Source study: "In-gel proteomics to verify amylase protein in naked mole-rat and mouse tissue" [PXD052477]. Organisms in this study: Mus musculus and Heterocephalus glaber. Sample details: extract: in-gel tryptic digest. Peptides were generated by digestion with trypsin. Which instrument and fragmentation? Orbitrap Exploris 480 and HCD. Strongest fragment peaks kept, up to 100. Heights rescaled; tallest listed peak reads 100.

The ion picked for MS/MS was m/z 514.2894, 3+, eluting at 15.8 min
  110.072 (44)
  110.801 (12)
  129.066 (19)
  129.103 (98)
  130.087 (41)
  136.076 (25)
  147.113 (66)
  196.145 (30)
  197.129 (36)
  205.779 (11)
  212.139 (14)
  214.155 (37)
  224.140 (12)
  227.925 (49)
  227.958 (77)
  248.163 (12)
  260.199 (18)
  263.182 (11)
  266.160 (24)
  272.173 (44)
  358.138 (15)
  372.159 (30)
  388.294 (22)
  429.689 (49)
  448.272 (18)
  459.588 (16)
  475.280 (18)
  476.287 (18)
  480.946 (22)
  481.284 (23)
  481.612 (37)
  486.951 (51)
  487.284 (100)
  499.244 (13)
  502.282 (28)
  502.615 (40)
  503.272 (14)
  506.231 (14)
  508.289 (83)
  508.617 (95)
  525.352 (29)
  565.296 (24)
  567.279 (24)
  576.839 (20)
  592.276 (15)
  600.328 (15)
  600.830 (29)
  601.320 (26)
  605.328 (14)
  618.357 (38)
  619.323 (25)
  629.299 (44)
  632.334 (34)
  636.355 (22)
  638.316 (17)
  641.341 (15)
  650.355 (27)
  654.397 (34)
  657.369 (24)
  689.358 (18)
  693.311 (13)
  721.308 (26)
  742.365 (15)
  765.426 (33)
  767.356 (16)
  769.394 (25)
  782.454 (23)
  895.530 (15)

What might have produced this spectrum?
- QIM[Oxidation]KEIQEHKIK - near certain, 99%

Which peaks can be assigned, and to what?
129.10 → y1-18
508.62 → precursor-17^3+
508.29 → precursor-18^3+
147.11 → y1
110.07 → imm. H
629.30 → b5-17
130.09 → y1-17
618.36 → y10-64^2+
214.16 → a2
632.33 → b10-18^2+
654.40 → y5
765.43 → y6-17
372.16 → b3-17
525.35 → y4
650.36 → y10^2+
782.45 → y6
388.29 → y3
576.84 → y9^2+
448.27 → y7^2+
260.20 → y2
689.36 → b11-17^2+
641.34 → b10^2+
895.53 → y7
224.14 → b2-18
263.18 → y4^2+

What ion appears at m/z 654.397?
Peak m/z 654.397 -> y5: the last 5 residues (EHKIK), charge 1+.

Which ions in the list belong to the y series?
y1, y2, y3, y4, y5, y6, y7, y9 and y10.